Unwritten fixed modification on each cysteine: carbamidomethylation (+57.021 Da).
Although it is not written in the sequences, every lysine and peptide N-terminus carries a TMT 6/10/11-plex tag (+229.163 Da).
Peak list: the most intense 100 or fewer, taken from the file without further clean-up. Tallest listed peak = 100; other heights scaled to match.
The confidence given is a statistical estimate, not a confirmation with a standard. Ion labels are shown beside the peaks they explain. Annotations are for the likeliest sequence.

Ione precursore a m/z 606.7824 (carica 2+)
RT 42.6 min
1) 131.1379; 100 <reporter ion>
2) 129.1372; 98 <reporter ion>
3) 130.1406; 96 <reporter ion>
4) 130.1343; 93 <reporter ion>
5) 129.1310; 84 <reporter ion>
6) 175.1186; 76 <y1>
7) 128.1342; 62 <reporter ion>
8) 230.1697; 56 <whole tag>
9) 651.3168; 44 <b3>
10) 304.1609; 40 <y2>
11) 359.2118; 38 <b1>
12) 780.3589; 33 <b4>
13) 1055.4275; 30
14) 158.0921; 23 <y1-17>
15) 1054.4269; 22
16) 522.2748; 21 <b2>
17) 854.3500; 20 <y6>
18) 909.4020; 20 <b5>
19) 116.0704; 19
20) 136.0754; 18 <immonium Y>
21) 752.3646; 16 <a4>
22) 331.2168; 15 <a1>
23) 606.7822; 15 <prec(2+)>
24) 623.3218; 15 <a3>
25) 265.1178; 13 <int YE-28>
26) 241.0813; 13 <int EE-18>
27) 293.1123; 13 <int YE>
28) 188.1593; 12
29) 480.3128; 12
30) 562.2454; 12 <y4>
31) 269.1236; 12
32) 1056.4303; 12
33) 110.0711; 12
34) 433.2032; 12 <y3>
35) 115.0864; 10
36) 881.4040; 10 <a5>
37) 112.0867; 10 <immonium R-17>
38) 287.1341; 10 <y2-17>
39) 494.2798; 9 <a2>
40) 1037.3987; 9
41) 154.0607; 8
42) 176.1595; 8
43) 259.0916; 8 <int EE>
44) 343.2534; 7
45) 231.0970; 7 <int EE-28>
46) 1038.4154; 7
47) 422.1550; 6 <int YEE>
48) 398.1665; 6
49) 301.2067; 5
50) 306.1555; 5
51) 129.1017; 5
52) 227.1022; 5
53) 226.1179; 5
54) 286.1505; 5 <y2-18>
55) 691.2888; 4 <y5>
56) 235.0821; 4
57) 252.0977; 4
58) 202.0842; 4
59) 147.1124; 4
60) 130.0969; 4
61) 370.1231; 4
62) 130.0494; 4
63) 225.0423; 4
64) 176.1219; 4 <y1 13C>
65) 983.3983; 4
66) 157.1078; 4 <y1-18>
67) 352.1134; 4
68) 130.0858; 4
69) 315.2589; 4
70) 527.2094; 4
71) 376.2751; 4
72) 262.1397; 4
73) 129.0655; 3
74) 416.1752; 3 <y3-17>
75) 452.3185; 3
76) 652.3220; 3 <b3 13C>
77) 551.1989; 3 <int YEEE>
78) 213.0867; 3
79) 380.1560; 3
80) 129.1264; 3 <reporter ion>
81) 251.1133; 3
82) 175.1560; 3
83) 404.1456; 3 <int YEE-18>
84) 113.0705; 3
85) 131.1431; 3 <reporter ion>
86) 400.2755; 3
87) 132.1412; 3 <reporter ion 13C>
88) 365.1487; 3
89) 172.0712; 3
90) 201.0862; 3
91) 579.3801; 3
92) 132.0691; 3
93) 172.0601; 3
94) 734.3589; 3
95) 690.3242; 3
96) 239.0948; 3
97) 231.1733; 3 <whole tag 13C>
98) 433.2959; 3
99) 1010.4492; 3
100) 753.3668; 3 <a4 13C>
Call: EYEEEER (confidence 99%)
PTMs: only the fixed ones
Formula: C48[13C]4H78N11[15N]O21
Calculated mass: 1211.5509 Da
Precursor error: -0.5 ppm
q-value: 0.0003
Protein match: Hsp90 co-chaperone Cdc37 (CDC37, Q16543)
Protein positions: 277-283
Species: Homo sapiens

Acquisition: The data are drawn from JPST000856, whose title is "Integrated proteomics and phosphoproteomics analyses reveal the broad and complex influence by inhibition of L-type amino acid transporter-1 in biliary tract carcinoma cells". The sample comes from Homo sapiens. Sample conditions: strain: KKU-100; material: biliary tract cancer cells; extract: whole proteome. The digestion used trypsin. Analysis was carried out on Q Exactive.